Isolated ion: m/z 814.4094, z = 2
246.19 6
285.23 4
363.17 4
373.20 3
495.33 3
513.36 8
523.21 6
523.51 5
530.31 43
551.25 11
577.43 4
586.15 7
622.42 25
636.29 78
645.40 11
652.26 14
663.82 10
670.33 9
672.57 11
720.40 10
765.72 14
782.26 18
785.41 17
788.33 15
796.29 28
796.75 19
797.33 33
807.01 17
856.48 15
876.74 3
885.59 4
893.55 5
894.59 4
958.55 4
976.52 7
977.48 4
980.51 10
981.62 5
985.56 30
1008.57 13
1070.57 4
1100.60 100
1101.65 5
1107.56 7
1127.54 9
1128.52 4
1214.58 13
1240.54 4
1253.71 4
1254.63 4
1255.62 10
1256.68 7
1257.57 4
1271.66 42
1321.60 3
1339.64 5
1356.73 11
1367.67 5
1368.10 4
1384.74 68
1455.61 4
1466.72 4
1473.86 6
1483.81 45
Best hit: STLAGAM(+15.99)SAGLTYVNR
Match probability: 0.90
Modifications: oxidation on M7; Formula: C68H114N20O24S; Precursor error: +0.4 ppm; Matched intensity: 15%; Source protein: General transcription and DNA repair factor IIH subunit TFB4 (TFB4, Q12004); Location: 147-162; Species: Saccharomyces cerevisiae; Observed mass: 1626.804 Da
Assignments: 373.20 (b4), 551.25 (y4), 652.26 (y5), 663.82 (y13 2+), 720.40 (y14 2+), 788.33 (b9-H2O), 893.55 (y8), 958.55 (b11-H2O), 976.52 (b11), 977.48 (b11 iso1), 980.51 (y9), 981.62 (y9 iso1), 1127.54 (y10), 1128.52 (y10 iso1), 1240.54 (b13), 1255.62 (y12), 1256.68 (y12 iso1), 1321.60 (b14-H2O), 1339.64 (b14)

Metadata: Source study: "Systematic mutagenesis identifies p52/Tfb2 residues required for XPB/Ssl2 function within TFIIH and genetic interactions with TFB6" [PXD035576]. Sampled organism(s): Saccharomyces cerevisiae. Conditions of this sample: material: Rad3-protein A immunoprecipitate (TFIIH) from whole-cell extract; medium: CSM minus leucine; extract: IgG pull-down, TEV elution, trypsin digest. For digestion, trypsin was used. Data were collected on Orbitrap Eclipse. MS2 resolution: low (0.5 m/z tolerance).